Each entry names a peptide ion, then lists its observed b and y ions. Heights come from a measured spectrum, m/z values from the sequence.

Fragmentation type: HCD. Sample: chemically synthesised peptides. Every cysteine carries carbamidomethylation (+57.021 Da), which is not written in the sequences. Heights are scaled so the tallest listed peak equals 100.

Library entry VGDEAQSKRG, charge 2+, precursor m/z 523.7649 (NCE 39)
157.097 24 b2
232.140 13 y2
272.124 37 b3
288.167 5 y5++
323.685 17 y6++
360.235 11 y3
388.206 18 y7++
401.167 4 b4
408.198 4 b8++
445.720 17 y8++
447.267 71 y4
474.231 54 y9++
575.326 68 y5
646.363 88 y6
775.406 49 y7
890.433 36 y8
947.454 100 y9

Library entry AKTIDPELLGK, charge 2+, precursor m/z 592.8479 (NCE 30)
147.113 13 y1
200.139 77 b2
204.134 23 y2
301.187 18 b3
317.218 16 y3
414.271 6 b4
430.302 11 y4
493.282 1 y9++
529.298 21 b5
557.329 24 y10++
559.345 1 y5
656.398 90 y6
755.393 4 b7
771.425 35 y7
868.477 6 b8
884.509 31 y8
981.562 6 b9
985.556 100 y9
1038.583 3 b10

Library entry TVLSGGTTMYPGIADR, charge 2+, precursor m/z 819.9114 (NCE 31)
175.119 21 y1
201.123 100 b2
290.146 5 y2
314.207 17 b3
361.183 16 y3
401.239 6 b4
458.261 1 b5
474.267 2 y4
515.282 2 b6
531.289 6 y5
628.341 90 y6
719.853 1 y14++
791.405 38 y7
922.445 23 y8
1023.493 25 y9
1124.541 11 y10
1181.562 16 y11
1238.583 31 y12
1325.615 42 y13
1438.699 15 y14

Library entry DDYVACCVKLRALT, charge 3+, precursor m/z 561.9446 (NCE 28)
120.066 4 y1
231.061 15 b2
394.124 16 b3
460.288 2 y4
480.787 3 y8++
493.193 2 b4
560.802 15 y9++
573.372 3 y5
596.320 100 y10++
645.855 65 y11++
701.467 3 y6
727.386 34 y12++
784.900 1 y13++
800.535 1 y7
960.566 2 y8

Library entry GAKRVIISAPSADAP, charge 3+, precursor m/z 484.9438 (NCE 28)
116.071 100 y1
187.108 13 y2
369.753 2 b7++
413.262 1 b4
448.787 12 b9++
497.314 7 b10++
540.830 16 b11++
576.348 15 b12++
598.835 2 y12++
625.414 3 b6
633.862 90 b13++
669.380 25 b14++
738.498 9 b7
825.531 3 b8
896.568 28 b9

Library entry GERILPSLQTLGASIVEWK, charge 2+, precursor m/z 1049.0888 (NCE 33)
147.113 25 y1
187.071 5 b2
333.192 100 y2
462.235 30 y3
548.311 15 b10++
561.303 35 y4
569.341 50 b5
604.854 5 b11++
633.364 15 b12++
668.883 20 b13++
712.399 20 b14++
761.419 15 y6
866.509 15 b8
882.996 5 b17++
889.478 20 y8
976.036 5 b18++
994.568 20 b9
1095.616 5 b10
1208.700 20 b11
1336.758 5 b13
1528.837 15 y14
1536.874 5 b15
1635.943 15 b16
1764.985 20 b17

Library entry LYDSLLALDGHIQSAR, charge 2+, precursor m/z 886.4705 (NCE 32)
175.119 7 y1
246.156 4 y2
277.155 18 b2
333.188 11 y3
392.182 20 b3
442.223 2 y8++
461.247 8 y4
479.214 21 b4
498.765 4 y9++
534.283 6 y10++
574.331 11 y5
590.825 10 y11++
592.298 14 b5
647.367 3 y12++
690.883 5 y13++
705.382 4 b6
711.390 12 y6
748.397 8 y14++
768.411 75 y7
776.419 4 b7
829.928 3 y15++
883.438 56 y8
996.522 67 y9
1067.559 100 y10
1180.643 61 y11
1198.610 3 b11
1293.727 10 y12
1311.694 2 b12
1380.759 6 y13
1439.753 2 b13
1495.786 10 y14

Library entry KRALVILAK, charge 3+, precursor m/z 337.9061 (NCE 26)
147.113 64 y1
166.121 5 y3++
178.624 1 b3++
218.150 99 y2
222.663 11 y4++
235.166 7 b4++
272.197 2 y5++
284.700 14 b5++
285.203 7 b2
331.234 100 y3
341.242 13 b6++
356.240 3 b3
397.784 5 b7++
442.308 8 y8++
444.318 84 y4
469.325 24 b4
543.386 16 y5
568.393 51 b5
681.477 30 b6
794.561 6 b7

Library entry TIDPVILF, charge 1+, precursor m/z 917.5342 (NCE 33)
215.139 25 b2
279.170 12 y2
330.166 73 b3
427.219 63 b4
526.287 100 b5
588.376 22 y5
639.371 63 b6

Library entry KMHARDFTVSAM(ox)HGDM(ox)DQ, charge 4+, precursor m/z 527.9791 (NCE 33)
147.076 100 y1
199.104 3 b3++
260.143 7 b2
262.103 11 y2
312.674 1 b5++
329.832 3 b8+++
370.187 8 b6++
391.866 3 b10+++
397.202 4 b3
443.721 10 b7++
494.245 40 b8++
510.243 7 b13+++
529.250 7 b14+++
543.779 27 b9++
567.593 99 b15+++
587.295 14 b10++
616.604 25 b16+++
617.258 15 y16+++
622.814 11 b11++
654.947 40 b17+++
696.332 7 b12++
739.367 3 b6
850.885 3 b15++

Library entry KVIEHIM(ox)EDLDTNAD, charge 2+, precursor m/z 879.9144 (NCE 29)
205.082 15 y2
228.171 15 b2
319.125 11 y3
341.255 17 b3
420.173 16 y4
470.297 10 b4
556.276 42 b9++
607.356 32 b5
612.818 33 b10++
670.332 100 b11++
720.440 40 b6
720.856 43 b12++
777.877 56 b13++
813.396 79 b14++
867.476 21 b7
996.518 15 b8
1111.545 33 b9
1224.629 24 b10
1339.656 20 b11
1440.704 13 b12

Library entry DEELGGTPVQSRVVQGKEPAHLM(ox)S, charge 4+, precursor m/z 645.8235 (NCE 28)
106.050 1 y1
245.077 68 b2
253.085 7 y2
366.169 4 y3
374.119 65 b3
487.203 8 b4
493.242 2 y9++
503.228 1 y4
544.225 2 b5
557.271 2 y10++
627.000 69 y17+++
637.325 4 b18+++
660.683 12 y18+++
671.318 8 y6
679.690 18 y19+++
693.355 13 b20+++
698.697 100 y20+++
736.392 34 y21+++
777.906 4 y14++
779.406 12 y22+++
800.361 3 y7
841.936 7 y15++
891.470 4 y16++
939.996 30 y17++
985.477 2 y9
1019.031 1 y19++
1047.542 7 y20++
1113.506 1 b11